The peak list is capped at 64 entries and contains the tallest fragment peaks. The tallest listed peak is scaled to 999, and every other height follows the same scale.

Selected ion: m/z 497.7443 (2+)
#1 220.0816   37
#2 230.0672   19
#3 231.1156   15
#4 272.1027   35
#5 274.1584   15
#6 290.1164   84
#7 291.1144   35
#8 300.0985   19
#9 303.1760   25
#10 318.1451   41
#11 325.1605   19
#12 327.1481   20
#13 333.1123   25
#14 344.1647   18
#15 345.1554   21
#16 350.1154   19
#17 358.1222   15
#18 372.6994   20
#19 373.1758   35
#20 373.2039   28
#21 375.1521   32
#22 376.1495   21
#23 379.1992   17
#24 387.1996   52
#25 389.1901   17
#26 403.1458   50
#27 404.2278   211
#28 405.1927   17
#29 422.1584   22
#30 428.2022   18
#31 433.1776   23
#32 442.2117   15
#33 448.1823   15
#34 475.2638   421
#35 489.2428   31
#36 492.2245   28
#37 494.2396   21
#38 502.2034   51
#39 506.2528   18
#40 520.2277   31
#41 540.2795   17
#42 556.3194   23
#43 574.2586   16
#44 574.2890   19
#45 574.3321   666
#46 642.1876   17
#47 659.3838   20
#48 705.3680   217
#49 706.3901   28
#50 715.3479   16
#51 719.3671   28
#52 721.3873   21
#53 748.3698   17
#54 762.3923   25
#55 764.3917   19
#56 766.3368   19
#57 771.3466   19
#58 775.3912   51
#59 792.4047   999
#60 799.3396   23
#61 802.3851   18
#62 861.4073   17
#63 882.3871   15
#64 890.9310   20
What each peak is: 404.2278 -> y(4), 475.2638 -> y(5), 574.3321 -> y(6), 705.3680 -> y(7), 792.4047 -> y(8), 290.1164 -> b(3), 520.2277 -> b(5), 387.1996 -> y(4)-NH3, 556.3194 -> y(6)-H2O, 403.1458 -> b(4)-H2O, 231.1156 -> int(MV)
Proposed peptides:
#1 AMSMVAGTAR (confidence 99%)
Formula: C39H71N13O13S2
Calculated monoisotopic mass: 993.4736 Da
Mass error: +0.5 ppm
Intensity explained: 70%
Cleavages seen: 5 of 9
Taxon: Flavobacterium johnsoniae
Observed mass: 993.474 Da

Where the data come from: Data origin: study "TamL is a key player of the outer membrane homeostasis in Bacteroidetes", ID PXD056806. Sample species: Flavobacterium johnsoniae. The sample: medium: CYE medium. Enzyme used for proteolysis: trypsin. The measurements were made on timsTOF Pro.